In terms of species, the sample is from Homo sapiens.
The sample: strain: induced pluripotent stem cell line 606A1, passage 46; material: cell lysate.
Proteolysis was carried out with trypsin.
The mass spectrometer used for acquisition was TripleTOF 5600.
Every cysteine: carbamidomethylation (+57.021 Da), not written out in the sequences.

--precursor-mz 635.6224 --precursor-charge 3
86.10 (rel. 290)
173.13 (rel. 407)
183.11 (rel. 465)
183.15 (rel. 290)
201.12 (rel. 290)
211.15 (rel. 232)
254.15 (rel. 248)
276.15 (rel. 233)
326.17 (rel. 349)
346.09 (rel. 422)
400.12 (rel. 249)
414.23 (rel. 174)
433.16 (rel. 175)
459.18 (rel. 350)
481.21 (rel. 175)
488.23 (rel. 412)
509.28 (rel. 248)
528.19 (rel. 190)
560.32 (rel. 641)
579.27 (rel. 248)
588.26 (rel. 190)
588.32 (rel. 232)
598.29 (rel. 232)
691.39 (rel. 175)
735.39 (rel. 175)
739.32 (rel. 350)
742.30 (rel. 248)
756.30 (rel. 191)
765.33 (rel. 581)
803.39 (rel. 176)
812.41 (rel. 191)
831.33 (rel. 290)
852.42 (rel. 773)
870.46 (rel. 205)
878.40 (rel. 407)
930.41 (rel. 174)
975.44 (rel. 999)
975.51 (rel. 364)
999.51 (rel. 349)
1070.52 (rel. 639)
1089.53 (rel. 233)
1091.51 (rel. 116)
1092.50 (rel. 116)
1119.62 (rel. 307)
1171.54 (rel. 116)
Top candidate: SLDDDLDGVPLDATEDSK
Probability: 0.90
PTMs: none | Formula: C78H125N19O36 | Calculated monoisotopic mass: 1903.8535 Da | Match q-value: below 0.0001 | Order not fixed by the main ion series: S1-L2, D3-G8, D12-A13, T14-K18
Matched peaks: 975.44 (y(9)); 765.33 (y(7)); 183.11 (b(2)-H2O); 488.23 (y(9)^2); 173.13 (a(2)); 878.40 (y(8)); 326.17 (PLD internal); 86.10 (Imm-L/I); 201.12 (b(2)); 831.33 (b(8)); 579.27 (y(5)); 756.30 (b(7)-H2O); 528.19 (b(5)-H2O); 930.41 (b(9))